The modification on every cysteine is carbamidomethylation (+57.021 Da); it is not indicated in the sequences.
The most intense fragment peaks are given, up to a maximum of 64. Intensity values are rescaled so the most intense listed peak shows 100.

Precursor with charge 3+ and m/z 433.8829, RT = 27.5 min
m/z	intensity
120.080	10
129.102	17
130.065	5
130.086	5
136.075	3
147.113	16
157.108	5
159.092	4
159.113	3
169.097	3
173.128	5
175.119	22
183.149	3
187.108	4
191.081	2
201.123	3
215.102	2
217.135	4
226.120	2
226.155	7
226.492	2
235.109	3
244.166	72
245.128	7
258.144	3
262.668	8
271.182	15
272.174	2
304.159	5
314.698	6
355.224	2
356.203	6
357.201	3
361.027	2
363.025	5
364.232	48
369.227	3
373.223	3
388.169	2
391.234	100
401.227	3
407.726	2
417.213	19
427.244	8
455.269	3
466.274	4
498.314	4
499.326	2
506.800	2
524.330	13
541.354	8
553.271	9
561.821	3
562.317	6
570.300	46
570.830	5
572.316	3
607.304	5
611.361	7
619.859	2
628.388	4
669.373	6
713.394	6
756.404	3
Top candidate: WSPDTPSEKPR
Conf.: 90%
Modified residues: none
Molecular formula: C57H86N16O19
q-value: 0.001
Protein match: Succinate dehydrogenase [ubiquinone] iron-sulfur subunit, mitochondrial (SDH2, A0ABP0BL39)
Residues: 67-77
Measured neutral mass: 1298.627 Da
Residues the ladder does not order: W1-D4, P6-K9
Labelled peaks:
  157.108 y1-H2O
  159.092 Imm-W
  175.119 y1
  272.174 y2
  357.201 y6++
  407.726 y7++
  713.394 y6

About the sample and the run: The sample comes from Sporothrix sp. Enzymatic digestion was performed using trypsin. Note that the data were acquired on Orbitrap Exploris 480 with HCD fragmentation.